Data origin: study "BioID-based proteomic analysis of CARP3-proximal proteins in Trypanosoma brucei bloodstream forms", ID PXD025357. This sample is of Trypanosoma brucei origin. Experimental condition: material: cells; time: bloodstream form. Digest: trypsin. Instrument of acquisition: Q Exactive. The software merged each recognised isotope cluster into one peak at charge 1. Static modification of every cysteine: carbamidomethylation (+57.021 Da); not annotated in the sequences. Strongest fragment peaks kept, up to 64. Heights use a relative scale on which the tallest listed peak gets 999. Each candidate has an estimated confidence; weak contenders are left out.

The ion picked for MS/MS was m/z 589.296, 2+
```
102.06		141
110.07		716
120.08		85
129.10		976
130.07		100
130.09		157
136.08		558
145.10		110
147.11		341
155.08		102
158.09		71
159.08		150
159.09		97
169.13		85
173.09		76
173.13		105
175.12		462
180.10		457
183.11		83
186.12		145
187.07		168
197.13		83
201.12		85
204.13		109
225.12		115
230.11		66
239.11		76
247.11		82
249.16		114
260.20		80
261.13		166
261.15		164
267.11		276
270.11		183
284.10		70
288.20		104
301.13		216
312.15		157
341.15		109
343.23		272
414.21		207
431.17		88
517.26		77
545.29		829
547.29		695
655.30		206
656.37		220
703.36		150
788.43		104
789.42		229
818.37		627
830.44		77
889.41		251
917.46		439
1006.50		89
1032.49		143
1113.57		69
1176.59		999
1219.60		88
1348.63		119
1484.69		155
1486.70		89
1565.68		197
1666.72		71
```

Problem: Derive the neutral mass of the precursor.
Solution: Neutral mass = 2 × (m/z − 1.00728) = 1176.577 Da.

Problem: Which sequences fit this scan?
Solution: IM[Oxidation]VDTGSDPVK
Probability correct: 90%
Also possible: none

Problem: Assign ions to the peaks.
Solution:
  129.10 y1-H2O
  130.09 y1-NH3
  147.11 y1
  197.13 b2-CH4SO
  261.13 b2
  343.23 y3
  545.29 y5
  703.36 y7
  917.46 y9

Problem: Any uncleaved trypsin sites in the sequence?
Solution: None were missed.

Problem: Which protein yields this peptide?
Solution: CYTH domain-containing protein (Tb10.61.1110, Q387X8), residues 515 to 525.

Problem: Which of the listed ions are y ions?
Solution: y1, y3, y5, y7 and y9.

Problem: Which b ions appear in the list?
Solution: b2.